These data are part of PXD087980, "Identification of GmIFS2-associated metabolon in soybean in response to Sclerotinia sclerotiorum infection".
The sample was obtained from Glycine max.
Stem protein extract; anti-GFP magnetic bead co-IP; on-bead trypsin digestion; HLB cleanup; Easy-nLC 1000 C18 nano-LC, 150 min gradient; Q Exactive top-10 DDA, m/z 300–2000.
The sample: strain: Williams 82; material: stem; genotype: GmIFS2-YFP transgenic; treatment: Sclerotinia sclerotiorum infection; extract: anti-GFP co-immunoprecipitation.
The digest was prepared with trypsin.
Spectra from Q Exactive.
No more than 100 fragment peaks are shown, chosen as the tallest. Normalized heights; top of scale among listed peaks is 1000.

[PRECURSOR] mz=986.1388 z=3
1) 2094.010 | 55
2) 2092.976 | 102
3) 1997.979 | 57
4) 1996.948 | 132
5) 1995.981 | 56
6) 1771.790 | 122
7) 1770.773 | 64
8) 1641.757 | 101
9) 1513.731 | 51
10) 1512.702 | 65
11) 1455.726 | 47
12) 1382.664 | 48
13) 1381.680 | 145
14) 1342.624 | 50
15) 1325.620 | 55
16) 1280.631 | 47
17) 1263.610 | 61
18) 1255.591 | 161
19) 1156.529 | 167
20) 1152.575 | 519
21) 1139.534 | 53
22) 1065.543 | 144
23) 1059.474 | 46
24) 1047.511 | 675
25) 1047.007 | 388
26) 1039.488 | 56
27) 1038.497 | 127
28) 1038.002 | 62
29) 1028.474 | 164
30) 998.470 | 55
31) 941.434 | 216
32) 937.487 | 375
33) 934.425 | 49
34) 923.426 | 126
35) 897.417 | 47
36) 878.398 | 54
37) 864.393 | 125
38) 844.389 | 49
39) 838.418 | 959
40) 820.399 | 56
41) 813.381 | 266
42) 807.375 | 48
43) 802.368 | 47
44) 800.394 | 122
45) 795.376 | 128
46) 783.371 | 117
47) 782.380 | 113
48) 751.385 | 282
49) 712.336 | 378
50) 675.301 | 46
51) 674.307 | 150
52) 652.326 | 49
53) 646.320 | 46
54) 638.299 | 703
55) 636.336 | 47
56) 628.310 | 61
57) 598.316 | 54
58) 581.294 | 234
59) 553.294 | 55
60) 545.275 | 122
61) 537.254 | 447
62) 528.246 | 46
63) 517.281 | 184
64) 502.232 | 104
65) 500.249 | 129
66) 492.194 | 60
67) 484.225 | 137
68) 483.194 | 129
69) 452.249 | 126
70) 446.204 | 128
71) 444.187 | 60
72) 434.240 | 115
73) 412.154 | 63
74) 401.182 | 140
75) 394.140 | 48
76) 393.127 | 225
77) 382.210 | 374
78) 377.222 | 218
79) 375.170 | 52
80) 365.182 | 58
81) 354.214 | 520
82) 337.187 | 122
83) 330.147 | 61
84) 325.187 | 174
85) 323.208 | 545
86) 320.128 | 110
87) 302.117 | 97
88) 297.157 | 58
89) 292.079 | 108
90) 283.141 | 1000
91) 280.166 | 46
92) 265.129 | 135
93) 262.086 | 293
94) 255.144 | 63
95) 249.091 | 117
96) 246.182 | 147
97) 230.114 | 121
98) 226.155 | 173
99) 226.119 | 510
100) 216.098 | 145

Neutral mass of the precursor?
From (m/z − 1.00728) × 3 we get 2955.395 Da.

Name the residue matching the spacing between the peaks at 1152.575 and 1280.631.
The gap equals 128.056 and corresponds to glutamine (Q), which has a residue mass of 128.059.

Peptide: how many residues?
Residues: 26.

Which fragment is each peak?
int QS: 216.10
int PQ: 226.12
int PK: 226.16
int TQ: 230.11
y2: 246.18
int TM(ox): 249.09
a3: 255.14
int TC(cam): 262.09
b3-H2O: 265.13
b3: 283.14
int C(cam)M: 292.08
int TM(ox)A-H2O: 302.12
int TM(ox)A: 320.13
int PPK: 323.21
int PQV: 325.19
a4: 354.21
b4-NH3: 365.18
int ITC(cam): 375.17
y3: 377.22
b4: 382.21
int TC(cam)M: 393.13
int YTM(ox)-H2O: 394.14
int YTM(ox): 412.15
int PPKE: 452.25
int YTM(ox)A: 483.19
int TC(cam)MV: 492.19
b5-NH3: 528.25
y4: 537.25
b5: 545.28
int PPKEE: 581.29
b6-H2O: 628.31
y5: 638.30
b6: 646.32
int PPKEEM: 712.34
y6: 751.39
b8-CH4SO: 800.39
y7-H2O: 820.40
y7: 838.42
b8: 864.39
y8: 937.49
y16-NH3++: 941.43
y17++: 998.47
y18-H2O++: 1038.00
y18-NH3++: 1038.50
y18++: 1047.01
y18++ isotope: 1047.51
y9: 1065.54
y10: 1152.58
y11-NH3: 1263.61
y11: 1280.63
y12: 1381.68
y14: 1641.76
y17: 1995.98

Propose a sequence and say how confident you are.
1. GPQVYTM(ox)APPKEEMTQSQVSITC(cam)MVK	0.99

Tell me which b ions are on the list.
b3, b4, b5, b6 and b8.

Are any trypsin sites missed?
Number missed: 1, directly after K11.

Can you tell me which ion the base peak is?
m/z 283.141, ion b3, the first 3 residues (GPQ), charge 1+.

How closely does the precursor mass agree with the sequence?
The expected m/z is 986.1356, making the error +3.2 ppm.